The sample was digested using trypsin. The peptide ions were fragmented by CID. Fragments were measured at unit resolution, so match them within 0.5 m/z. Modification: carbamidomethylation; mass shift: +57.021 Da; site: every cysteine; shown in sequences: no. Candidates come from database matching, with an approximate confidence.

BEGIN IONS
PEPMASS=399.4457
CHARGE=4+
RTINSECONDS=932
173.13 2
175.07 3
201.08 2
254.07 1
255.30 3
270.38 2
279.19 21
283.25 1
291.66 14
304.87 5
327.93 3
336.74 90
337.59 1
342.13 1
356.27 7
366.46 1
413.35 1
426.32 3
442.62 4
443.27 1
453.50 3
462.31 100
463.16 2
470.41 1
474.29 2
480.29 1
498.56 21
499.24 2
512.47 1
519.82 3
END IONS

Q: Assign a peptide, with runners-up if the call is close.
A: RRPGDEPDDRPER
Estimated confidence: confident

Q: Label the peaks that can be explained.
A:
175.07 y1
279.19 y4++
291.66 b5++
336.74 y5++
356.27 b6++
442.62 y7++
462.31 b8++
498.56 y8-H2O++ or y8-NH3++
519.82 b9++